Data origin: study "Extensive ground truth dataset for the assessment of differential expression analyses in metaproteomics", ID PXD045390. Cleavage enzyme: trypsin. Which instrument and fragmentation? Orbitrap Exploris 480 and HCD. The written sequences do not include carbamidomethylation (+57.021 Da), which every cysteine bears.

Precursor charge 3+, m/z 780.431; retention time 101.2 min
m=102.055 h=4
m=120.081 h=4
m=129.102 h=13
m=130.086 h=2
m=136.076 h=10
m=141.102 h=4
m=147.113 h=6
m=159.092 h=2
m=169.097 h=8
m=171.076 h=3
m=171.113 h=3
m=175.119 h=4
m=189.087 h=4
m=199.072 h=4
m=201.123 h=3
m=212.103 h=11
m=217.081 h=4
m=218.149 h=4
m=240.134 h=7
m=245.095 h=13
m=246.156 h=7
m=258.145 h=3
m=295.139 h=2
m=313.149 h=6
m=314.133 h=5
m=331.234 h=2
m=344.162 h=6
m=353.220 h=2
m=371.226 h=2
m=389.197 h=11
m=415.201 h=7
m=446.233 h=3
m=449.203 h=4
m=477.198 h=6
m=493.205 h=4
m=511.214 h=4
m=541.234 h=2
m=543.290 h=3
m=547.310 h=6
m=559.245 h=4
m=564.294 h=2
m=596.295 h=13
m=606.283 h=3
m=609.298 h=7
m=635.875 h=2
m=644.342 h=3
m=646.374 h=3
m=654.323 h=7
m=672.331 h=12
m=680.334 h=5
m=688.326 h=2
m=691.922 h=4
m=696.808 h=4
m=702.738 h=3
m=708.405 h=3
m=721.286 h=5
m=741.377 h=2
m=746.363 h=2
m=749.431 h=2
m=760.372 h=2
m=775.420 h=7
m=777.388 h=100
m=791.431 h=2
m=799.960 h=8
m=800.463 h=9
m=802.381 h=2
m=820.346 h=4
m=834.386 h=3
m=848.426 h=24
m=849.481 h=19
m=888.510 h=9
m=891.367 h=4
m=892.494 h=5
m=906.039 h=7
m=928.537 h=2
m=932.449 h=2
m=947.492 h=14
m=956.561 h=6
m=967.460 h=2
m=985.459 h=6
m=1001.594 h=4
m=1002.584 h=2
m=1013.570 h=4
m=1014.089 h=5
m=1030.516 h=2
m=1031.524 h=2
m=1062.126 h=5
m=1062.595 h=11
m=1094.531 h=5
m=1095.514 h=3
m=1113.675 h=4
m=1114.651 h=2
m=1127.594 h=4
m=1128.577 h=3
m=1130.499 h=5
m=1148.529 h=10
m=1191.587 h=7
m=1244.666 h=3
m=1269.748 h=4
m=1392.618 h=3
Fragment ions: 147.113 = y1, 218.149 = y2, 331.234 = y3, 928.537 = y8, 1113.675 = y10, 1269.748 = y12, 691.922 = y13^2+, 749.431 = y14^2+, 799.960 = y15^2+, 849.481 = y16^2+, 906.039 = y17^2+, 956.561 = y18^2+, 1013.570 = y19^2+, 1062.126 = y20^2+, 708.405 = y20^3+, 217.081 = b2, 314.133 = b3, 741.377 = b7, 129.102 = y1-H2O, 130.086 = y1-NH3, 201.123 = y2-NH3, 791.431 = y15-NH3^2+, 199.072 = b2-H2O, 511.214 = b5-H2O, 102.055 = a1, 189.087 = a2, 800.463 = y15^2+ M+1
Best match: ESPNTLVTDIGVGKQQLVEIAK, probability 99%
Mods: none
Chemical formula: C102H175N27O35
Monoisotopic mass: 2338.2744 Da
Matched intensity: 22%
Observed mass: 2338.271 Da
Likely interfering peptide: EKWDLPTDYPM[Oxidation]VAPAYAEAR [z=3] - 175.119 = y1, 246.156 = y2, 258.145 = b2, 446.233 = y4, 609.298 = y5, 672.331 = b5, 680.334 = y6, 777.388 = y7, 848.426 = y8, 947.492 = y9, 985.459 = b8, 1094.531 = y10, 1148.529 = b9, 1191.587 = y11, 1392.618 = b11